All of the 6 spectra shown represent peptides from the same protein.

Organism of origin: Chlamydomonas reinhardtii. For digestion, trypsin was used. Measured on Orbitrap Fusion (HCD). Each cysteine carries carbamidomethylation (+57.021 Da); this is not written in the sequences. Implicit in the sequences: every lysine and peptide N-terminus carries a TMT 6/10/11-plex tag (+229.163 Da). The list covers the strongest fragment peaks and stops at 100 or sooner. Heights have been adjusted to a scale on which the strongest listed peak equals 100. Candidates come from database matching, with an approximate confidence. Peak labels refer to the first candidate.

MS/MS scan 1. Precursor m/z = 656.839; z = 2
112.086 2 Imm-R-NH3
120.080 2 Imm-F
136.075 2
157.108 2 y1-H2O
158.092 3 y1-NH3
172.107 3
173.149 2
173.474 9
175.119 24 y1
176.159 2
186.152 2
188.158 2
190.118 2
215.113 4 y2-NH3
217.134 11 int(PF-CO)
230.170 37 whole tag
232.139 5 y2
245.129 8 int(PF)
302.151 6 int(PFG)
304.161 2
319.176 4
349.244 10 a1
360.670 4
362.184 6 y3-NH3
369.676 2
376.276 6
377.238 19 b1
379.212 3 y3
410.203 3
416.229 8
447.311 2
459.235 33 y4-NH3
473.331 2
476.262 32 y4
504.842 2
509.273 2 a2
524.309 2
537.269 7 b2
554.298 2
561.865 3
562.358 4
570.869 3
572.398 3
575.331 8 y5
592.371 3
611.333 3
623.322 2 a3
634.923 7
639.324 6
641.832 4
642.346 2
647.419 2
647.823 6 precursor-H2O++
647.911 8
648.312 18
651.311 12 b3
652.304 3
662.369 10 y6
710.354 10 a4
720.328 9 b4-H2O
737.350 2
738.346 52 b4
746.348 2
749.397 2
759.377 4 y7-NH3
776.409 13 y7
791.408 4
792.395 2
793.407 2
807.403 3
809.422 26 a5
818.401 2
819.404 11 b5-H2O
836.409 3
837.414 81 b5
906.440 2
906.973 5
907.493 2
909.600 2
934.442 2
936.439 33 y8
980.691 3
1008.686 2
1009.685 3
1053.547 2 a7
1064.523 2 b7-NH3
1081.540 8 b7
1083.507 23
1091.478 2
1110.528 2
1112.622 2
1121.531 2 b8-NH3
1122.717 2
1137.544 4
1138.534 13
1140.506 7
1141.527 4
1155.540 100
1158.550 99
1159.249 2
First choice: FCNSVPFGR [99%]

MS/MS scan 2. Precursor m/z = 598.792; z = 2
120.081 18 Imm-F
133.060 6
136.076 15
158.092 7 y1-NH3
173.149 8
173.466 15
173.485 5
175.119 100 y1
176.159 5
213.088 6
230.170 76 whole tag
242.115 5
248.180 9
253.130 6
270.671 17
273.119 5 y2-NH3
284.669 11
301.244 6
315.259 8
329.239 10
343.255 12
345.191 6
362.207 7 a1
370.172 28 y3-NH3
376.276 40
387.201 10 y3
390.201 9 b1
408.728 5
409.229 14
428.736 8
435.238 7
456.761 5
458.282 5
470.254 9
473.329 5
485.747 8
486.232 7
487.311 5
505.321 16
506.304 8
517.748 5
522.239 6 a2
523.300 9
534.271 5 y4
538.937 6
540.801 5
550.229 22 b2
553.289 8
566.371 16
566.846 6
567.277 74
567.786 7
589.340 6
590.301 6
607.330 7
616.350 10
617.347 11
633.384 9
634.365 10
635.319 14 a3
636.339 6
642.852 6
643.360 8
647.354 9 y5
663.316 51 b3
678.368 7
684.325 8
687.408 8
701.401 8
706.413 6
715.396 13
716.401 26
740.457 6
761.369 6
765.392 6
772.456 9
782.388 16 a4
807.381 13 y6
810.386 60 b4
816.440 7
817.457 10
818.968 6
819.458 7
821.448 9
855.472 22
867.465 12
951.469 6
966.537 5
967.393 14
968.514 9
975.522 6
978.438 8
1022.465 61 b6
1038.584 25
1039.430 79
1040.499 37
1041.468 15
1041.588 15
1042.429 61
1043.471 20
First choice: CCLFPDR [95%]

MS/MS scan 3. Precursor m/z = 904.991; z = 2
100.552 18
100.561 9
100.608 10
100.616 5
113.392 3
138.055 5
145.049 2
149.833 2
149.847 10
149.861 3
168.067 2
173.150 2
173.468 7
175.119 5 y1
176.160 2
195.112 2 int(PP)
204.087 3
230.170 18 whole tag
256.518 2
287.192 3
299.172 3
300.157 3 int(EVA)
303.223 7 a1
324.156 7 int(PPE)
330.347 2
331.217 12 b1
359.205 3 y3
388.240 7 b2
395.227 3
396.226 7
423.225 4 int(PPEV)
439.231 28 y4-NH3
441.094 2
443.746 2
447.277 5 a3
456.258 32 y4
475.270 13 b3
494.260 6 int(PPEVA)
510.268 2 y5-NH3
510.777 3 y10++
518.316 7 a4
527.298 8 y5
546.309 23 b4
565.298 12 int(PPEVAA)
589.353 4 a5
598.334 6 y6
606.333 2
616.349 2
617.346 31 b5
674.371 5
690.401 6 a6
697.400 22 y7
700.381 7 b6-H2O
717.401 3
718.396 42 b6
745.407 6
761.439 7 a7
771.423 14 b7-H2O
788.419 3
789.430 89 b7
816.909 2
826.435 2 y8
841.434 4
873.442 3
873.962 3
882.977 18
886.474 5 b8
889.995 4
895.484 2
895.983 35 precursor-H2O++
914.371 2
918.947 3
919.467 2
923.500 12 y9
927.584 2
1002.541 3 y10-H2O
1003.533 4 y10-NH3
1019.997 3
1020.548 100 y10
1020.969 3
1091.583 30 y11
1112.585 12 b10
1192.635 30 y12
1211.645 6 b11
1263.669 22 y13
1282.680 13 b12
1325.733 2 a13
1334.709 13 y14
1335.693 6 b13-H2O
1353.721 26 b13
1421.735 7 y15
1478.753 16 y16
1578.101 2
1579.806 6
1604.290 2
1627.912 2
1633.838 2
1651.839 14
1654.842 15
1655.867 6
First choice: TGSAATAPPEVAAPPSR [99%]

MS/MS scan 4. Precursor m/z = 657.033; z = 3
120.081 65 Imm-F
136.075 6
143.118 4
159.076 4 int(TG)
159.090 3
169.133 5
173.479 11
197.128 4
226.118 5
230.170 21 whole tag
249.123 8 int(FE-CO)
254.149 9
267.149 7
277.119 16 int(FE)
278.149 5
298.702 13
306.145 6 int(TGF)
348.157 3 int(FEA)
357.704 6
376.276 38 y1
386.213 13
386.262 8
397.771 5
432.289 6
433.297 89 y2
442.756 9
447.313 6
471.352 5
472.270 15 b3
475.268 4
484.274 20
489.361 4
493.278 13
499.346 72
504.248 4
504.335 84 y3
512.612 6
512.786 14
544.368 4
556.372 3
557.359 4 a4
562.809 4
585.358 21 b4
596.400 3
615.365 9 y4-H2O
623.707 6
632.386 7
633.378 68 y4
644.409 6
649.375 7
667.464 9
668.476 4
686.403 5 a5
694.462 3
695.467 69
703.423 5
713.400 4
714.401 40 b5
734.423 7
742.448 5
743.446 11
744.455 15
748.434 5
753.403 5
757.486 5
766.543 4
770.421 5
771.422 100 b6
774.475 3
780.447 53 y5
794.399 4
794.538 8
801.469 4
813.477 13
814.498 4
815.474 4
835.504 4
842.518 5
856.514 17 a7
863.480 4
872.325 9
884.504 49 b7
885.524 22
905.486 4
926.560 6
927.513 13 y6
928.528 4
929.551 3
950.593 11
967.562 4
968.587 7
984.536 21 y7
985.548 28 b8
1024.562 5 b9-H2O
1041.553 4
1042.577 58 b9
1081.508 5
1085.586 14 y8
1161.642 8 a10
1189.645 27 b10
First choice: GGQLEGITGFFEAGK [99%]

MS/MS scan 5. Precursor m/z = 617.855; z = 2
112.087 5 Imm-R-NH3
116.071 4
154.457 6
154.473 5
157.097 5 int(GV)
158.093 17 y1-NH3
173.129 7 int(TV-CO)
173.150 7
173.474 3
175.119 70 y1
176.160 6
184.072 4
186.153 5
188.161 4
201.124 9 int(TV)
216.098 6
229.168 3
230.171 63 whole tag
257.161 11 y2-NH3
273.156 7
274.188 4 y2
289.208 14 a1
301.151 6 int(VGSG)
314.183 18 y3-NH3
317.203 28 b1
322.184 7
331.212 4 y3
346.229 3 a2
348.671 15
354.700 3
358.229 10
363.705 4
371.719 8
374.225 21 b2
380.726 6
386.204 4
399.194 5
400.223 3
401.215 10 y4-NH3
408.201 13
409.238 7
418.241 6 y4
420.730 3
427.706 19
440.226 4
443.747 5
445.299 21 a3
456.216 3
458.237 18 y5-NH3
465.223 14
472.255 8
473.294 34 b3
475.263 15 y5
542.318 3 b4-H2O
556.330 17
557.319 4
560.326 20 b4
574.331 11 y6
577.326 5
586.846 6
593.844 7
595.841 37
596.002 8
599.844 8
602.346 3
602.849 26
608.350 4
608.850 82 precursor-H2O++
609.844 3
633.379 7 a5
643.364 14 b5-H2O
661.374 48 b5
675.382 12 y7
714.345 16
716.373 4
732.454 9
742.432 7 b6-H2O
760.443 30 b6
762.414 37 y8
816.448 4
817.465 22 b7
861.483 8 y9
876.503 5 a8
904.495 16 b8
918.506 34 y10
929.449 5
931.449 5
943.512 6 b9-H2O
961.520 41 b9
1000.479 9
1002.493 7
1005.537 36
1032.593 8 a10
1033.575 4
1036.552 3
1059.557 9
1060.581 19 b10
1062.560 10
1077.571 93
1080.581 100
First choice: SGVSTVGSGVR [99%]

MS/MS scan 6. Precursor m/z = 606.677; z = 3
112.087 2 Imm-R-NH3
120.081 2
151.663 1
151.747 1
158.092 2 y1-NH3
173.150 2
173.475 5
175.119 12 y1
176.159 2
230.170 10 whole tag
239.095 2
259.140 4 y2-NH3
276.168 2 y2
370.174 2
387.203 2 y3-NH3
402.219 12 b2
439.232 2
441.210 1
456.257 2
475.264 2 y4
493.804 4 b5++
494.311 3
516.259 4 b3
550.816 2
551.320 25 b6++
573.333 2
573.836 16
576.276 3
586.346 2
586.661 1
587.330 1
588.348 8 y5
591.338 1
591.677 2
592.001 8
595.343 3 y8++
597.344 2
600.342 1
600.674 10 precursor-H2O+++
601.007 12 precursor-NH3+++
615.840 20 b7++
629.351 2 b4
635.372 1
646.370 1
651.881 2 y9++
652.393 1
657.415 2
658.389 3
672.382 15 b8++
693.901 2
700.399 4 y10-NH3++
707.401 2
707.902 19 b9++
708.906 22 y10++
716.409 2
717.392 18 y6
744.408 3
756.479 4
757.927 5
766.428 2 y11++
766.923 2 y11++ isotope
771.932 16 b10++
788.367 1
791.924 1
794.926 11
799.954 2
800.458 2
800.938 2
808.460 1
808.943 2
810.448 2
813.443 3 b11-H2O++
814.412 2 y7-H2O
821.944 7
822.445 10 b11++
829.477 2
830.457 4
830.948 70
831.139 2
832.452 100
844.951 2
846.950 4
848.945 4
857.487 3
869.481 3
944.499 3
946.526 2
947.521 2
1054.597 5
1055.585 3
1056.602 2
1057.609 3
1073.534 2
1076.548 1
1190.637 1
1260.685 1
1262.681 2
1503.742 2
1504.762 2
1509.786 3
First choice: GDNIKDELAQTR [99%]

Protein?
ABC transporter domain-containing protein (CHLRE_05g241350v5, A0A2K3DT81).